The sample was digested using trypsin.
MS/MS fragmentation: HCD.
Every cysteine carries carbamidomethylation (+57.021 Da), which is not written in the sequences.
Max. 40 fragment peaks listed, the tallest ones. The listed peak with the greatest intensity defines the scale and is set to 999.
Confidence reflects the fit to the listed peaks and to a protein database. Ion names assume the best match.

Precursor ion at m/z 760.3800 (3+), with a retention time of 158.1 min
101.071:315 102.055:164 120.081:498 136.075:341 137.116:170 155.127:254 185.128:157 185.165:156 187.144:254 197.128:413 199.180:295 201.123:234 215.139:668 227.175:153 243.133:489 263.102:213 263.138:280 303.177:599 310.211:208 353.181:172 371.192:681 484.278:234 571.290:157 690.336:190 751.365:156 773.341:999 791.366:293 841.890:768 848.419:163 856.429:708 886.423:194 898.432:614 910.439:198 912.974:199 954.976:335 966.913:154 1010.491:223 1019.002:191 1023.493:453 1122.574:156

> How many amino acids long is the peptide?
Residue count: 19.

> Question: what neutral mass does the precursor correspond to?
From (m/z − 1.00728) × 3 we get 2278.118 Da.

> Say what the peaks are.
| m/z | ion |
|---|---|
| 101.07 | imm Q |
| 102.06 | imm E |
| 199.18 | LL-CO internal |
| 215.14 | a2 |
| 227.18 | LL internal |
| 243.13 | b2 |
| 303.18 | y2 |
| 353.18 | b3-H2O |
| 371.19 | b3 |
| 484.28 | b4 |
| 690.34 | y11++ |
| 773.34 | y6 |
| 791.37 | y13++ |
| 841.89 | y14++ |
| 886.42 | y7 |
| 898.43 | y15++ |
| 954.98 | y16++ |
| 1010.49 | y17-NH3++ |
| 1019.00 | y17++ |

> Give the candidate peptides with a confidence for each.
- IEQLLTSDWAVHIPEEDQR (confident)

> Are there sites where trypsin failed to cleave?
No, none.

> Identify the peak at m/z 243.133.
m/z 243.133 is assigned as b2, that is, the first 2 residues (IE), charge 1+.

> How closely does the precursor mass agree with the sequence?
Theoretical m/z 760.3816; mass error -2.1 ppm.